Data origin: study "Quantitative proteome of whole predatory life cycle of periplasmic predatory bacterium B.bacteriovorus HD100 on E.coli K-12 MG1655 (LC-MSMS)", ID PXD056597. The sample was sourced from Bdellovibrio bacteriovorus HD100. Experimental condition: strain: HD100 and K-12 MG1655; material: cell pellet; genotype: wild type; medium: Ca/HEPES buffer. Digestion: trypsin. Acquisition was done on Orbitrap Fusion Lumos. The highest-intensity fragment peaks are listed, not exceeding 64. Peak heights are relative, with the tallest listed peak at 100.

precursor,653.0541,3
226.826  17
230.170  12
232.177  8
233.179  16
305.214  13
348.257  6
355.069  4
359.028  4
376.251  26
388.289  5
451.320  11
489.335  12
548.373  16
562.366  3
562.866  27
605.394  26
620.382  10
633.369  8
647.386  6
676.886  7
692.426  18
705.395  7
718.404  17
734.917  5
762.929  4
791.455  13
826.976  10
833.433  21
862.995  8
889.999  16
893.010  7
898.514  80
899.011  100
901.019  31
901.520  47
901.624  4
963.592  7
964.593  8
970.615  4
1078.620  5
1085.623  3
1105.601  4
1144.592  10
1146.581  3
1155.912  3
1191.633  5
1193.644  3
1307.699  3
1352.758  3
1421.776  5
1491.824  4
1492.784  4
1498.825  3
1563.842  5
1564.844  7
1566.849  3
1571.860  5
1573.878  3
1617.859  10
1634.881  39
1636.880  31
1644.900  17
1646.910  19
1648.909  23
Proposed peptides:
- [TMTpro]-ALNDDK[TMTpro]SGPK[TMTpro] | 99%
Mods: a TMTpro tag on the N-terminus, a TMTpro tag on K6 and a TMTpro tag on K10 | Chemical formula: C67[13C]21H148N16[15N]6O26 | Calculated mass: 1956.1462 Da | Mass error: -2.9 ppm | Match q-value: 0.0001 | Precursor neutral mass: 1956.140 Da | Stretches of unproven order: N3-D4
Annotation: {"562.866": "y5 2+", "376.251": "b1", "605.394": "y3", "833.433": "b5", "692.426": "y4", "718.404": "b4", "548.373": "y2", "305.214": "whole tag", "791.455": "y9 2+", "489.335": "b2", "451.320": "y1", "620.382": "y6 2+", "633.369": "b6 2+", "705.395": "b8 2+", "676.886": "b7 2+", "348.257": "a1", "647.386": "precursor-NH3 3+", "734.917": "y8 2+", "1352.758": "b7"}